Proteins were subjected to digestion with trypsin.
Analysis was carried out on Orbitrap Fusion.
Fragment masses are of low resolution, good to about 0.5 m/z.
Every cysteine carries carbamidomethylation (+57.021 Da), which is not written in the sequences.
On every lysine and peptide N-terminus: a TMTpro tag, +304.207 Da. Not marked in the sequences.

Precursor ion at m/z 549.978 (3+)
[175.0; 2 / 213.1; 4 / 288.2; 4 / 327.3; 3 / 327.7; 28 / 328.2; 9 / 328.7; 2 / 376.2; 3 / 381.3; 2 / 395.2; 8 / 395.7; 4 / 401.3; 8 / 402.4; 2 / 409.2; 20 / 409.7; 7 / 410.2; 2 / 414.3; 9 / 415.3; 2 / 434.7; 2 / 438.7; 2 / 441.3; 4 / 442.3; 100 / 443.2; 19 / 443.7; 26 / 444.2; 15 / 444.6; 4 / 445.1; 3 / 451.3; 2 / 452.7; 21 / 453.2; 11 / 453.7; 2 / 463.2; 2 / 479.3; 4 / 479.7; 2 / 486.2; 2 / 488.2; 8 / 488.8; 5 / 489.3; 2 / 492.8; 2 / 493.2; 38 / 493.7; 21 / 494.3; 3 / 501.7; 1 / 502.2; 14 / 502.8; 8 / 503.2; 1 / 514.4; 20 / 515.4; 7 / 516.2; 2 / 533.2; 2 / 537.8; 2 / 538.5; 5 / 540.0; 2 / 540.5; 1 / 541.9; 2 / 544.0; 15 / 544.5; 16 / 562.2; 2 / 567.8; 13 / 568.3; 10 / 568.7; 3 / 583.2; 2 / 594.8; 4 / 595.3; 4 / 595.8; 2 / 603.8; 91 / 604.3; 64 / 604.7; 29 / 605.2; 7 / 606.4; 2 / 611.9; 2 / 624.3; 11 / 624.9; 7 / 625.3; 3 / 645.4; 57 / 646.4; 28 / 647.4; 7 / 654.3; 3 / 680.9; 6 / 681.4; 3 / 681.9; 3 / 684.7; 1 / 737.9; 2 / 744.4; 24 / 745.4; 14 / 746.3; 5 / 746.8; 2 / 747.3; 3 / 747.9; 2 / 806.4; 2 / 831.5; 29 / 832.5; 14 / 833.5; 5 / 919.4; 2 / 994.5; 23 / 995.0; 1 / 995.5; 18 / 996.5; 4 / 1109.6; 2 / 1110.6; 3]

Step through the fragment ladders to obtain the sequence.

Precursor at m/z 549.978 and 3+, hence neutral mass 1646.912 Da.

y fragments, read from the C-terminus, starting with one water and one proton (19.018):
y2 288.2: +269.2 = a gap consistent with L/I + R
y3 401.3: +113.1 = L/I
y4 514.4: +113.1 = L/I
y5 645.4: +131.0 = M
y6 744.4: +99.0 = V
y7 831.5: +87.1 = S
y8 994.5: +163.0 = Y
y9 1109.6: +115.1 = D
What remains between the final y ion and the whole peptide (MH+)? 538.3 = a gap consistent with A + Y, or F + S, or H + P, or M(+15.99) + S, after taking off the terminal +304.21

Beginning at a proton (1.007), read the b ions from the N-terminus:
b1 442.3: +441.3 = H with the terminal +304.21
b3 654.3: +212.0 = a gap consistent with D + P, or L/I + V

Between the cleavages of b 442.3 and y 1109.6, by the precursor mass: 97.0 = P

Reading, N- to C-terminus: HPDYSVMLL[gap 269.2] (unresolved stretches are given as masses). Any L could be I.

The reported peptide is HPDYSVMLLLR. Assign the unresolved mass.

LR weighs 269.185, for the gap of 269.2.
The whole peptide comes to 1646.914 Da, against 1646.912 measured.

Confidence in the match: near certain
Ion assignments: 442.3 [b1], 603.8 [y10^2+], 645.4 [y5], 493.2 [b6-H2O^2+], 831.5 [y7], 646.4 [y5 isotope], 327.7 [b3^2+], 443.7 [b5-H2O^2+], 744.4 [y6], 994.5 [y8], 452.7 [b5^2+], 409.2 [b4^2+], 514.4 [y4], 443.2 [b1 isotope], 544.0 [precursor-H2O^3+], 832.5 [y7 isotope], 745.4 [y6 isotope], 502.2 [b6^2+], 567.8 [b7^2+], 624.3 [b8^2+], 414.3 [a1], 401.3 [y3], 515.4 [y4 isotope], 680.9 [b9^2+], 488.8 [y8-H2O^2+], 288.2 [y2], 654.3 [b3], 1109.6 [y9], 402.4 [y3 isotope]